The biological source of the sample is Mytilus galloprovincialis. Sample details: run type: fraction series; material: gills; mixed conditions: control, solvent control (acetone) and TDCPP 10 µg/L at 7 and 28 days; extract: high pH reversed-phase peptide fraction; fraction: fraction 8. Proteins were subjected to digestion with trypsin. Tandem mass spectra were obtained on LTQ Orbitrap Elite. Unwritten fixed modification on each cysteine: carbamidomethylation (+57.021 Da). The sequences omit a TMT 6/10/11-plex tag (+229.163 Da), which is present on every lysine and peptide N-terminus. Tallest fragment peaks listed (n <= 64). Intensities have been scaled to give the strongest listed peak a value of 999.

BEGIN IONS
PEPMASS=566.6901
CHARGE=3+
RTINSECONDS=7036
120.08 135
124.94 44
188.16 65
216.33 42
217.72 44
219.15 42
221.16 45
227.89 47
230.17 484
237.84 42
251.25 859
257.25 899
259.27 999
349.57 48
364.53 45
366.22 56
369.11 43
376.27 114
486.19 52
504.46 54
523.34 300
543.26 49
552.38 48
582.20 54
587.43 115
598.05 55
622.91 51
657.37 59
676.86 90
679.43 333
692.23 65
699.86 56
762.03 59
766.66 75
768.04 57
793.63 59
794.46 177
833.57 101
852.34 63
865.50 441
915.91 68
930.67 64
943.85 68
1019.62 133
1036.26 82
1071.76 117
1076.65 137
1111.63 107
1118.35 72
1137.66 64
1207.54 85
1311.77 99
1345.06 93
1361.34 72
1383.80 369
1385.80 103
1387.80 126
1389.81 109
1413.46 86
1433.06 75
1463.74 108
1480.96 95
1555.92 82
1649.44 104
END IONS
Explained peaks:
y1+: 376.27
y2+: 523.34
y4+: 679.43
y5+: 794.46
y6+: 865.50
y8+: 1111.63
b1+: 587.43
b3+: 833.57
b5+: 1019.62
b6+: 1076.65
imm(F): 120.08
intact tag: 230.17
Candidates, best first: {"KFVADGVFK": "99%"}
Error: +0.0 ppm; Intensity explained: 29%; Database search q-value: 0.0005; Protein match: 40S ribosomal protein S3 (MGAL_10B073729, A0A8B6DCE2); Protein's organism: Mytilus galloprovincialis; Observed mass: 1697.048 Da; Order not fixed by the main ion series: F2-V3